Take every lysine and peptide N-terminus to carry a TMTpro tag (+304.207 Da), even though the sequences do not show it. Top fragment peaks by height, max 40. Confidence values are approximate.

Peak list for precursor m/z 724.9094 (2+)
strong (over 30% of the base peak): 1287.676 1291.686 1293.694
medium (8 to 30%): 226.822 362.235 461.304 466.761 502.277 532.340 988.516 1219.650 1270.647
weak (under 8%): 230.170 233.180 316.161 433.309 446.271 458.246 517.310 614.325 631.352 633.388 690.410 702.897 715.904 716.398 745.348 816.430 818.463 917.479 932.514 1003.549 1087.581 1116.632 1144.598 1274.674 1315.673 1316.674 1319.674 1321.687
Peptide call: GVATGQNALGTR
P(correct): 99%
Alternatives: none
Modifications: only the fixed ones
Molecular formula: C54[13C]7H106N18[15N]2O20
Calculated monoisotopic mass: 1447.8068 Da
Precursor mass error: -1.7 ppm
Share of listed intensity explained: 28%
Bonds covered: 9 of 11
Organism: Bdellovibrio bacteriovorus
Order taken from the database: G10-R12
Identified fragments:
y3-NH3: 316.161
b1: 362.235
a2: 433.309
y4: 446.271
b2: 461.304
y5: 517.310
b3: 532.340
y6-NH3: 614.325
y6: 631.352
b4: 633.388
b5: 690.410
p-H2O 2+: 715.904
p-NH3 2+: 716.398
y8: 816.430
b6: 818.463
y9: 917.479
b7: 932.514
y10: 988.516
b8: 1003.549
y11: 1087.581
b9: 1116.632

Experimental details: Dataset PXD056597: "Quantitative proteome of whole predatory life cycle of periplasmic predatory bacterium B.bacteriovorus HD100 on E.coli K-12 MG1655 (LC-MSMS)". This one is from Bdellovibrio bacteriovorus HD100. The sample: strain: HD100 and K-12 MG1655; material: cell pellet; genotype: wild type; medium: Ca/HEPES buffer. The proteins underwent trypsin digestion. The spectra were recorded on Orbitrap Fusion Lumos.